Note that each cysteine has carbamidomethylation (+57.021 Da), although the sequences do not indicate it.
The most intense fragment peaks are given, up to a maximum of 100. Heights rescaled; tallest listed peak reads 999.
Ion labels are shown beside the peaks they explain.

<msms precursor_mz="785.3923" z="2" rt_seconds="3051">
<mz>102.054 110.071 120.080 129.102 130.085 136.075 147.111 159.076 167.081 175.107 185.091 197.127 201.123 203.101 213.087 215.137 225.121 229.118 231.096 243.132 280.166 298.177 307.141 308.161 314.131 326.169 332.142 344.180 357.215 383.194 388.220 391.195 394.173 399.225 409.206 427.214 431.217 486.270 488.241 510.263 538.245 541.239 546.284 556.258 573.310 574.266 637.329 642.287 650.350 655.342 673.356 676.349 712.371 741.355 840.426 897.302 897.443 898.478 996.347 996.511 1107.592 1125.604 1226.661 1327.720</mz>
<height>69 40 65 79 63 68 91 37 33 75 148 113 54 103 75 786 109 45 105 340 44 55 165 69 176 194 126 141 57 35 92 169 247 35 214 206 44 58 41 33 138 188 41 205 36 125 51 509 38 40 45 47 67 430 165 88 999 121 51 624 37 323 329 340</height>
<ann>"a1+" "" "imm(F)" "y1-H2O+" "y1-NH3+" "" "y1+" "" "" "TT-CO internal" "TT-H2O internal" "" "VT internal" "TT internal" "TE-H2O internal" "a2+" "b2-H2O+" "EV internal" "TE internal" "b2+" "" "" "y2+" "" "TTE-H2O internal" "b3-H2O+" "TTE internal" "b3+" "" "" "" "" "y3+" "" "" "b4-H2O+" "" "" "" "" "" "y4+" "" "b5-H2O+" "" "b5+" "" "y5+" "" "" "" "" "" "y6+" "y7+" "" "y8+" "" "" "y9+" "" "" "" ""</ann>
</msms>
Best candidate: ELTTEVGVVTFSCK
Confidence: 0.99
Elemental formula: C68H112N16O24S | Theoretical neutral mass: 1568.7756 Da | Precursor error: -3.5 ppm | Share of listed intensity explained: 69% | Bonds covered: 11 of 13 | Protein's organism: Homo sapiens | Precursor neutral mass: 1568.770 Da | Order not shown by the fragments: E1-L2, T4-E5

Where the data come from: Taxon: Homo sapiens. Protease for the digest: trypsin. Fragmentation: HCD.